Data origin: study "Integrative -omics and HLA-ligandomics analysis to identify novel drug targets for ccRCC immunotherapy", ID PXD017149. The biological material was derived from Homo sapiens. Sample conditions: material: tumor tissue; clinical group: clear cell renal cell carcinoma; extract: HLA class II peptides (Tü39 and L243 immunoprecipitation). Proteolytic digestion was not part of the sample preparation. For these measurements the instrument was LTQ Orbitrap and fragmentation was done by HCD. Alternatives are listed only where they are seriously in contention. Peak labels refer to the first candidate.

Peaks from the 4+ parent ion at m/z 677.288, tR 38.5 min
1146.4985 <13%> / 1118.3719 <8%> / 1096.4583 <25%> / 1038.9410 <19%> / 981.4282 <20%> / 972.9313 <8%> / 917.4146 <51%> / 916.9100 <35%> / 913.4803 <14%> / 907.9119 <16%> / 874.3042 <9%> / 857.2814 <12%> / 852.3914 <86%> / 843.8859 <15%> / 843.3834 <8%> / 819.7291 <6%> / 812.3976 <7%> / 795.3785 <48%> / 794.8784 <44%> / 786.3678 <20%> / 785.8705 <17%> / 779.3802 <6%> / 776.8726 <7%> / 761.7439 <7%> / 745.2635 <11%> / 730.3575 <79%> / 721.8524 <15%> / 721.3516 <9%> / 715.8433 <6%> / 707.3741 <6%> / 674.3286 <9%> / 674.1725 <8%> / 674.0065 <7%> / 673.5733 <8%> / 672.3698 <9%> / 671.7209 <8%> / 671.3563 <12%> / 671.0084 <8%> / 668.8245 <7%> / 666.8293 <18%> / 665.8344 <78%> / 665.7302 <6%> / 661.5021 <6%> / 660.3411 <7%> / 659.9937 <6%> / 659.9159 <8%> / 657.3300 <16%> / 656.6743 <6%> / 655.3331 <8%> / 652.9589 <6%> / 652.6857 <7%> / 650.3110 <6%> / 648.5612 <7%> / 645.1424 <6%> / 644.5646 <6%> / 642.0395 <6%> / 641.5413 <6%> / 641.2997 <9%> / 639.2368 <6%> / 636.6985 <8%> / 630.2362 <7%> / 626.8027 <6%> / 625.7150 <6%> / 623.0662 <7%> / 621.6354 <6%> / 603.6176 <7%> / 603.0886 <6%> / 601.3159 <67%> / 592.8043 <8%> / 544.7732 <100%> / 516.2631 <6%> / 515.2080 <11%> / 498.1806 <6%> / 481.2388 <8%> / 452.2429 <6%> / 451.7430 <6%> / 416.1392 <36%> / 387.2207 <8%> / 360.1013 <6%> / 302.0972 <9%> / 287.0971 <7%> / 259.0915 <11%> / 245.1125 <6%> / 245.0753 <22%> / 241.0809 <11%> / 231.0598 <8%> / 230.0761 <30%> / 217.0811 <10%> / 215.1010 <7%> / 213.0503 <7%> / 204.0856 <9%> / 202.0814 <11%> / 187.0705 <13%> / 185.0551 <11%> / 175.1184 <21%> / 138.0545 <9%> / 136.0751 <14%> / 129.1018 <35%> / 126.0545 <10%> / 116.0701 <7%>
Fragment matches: 175.12 = y1 +R, 387.22 = y6++, 451.74 = y7++ +E, 516.26 = y8++ +E, 544.77 = y9++ +G, 601.32 = y10++ +L, 665.83 = y11++ +E, 730.36 = y12++ +E, 794.88 = y13++ +E, 852.39 = y14++ +D, 916.91 = y15++ +E, 981.43 = y16++ +E, 1038.94 = y17++ +D, 1096.46 = y18++ +D, 230.08 = b2 +ND, 287.10 = b3 +G, 416.14 = b4 +E, 515.21 = b5 +V, 630.24 = b6 +D, 745.26 = b7 +D, 874.30 = b8 +E, 1118.37 = b10 +ED, 592.80 = y10-NH3++, 721.35 = y12-H2O++, 785.87 = y13-H2O++, 786.37 = y13-NH3++, 843.38 = y14-H2O++, 843.89 = y14-NH3++, 907.91 = y15-H2O++, 213.05 = b2-NH3, 498.18 = b5-NH3, 857.28 = b8-NH3, 202.08 = a2, 187.07 = int. GE, 215.10 = int. VD, 217.08 = int. DE-CO, 231.06 = int. DD, 241.08 = int. EE-H2O, 245.08 = int. DE, 259.09 = int. EE, 302.10 = int. DGE, 360.10 = int. DDE, 452.24 = y7++ M+1, 721.85 = y12-H2O++ M+1, 795.38 = y13++ M+1, 917.41 = y15++ M+1
Potential peptides:
1. NDGEVDDEEDEEELGEEERGQKR - 99%
PTMs: none | Elemental formula: C105H164N32O52 | Calculated mass: 2705.1172 Da | Matched intensity: 69% | Bond coverage: 17 of 22 | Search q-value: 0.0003 | Taxon: Homo sapiens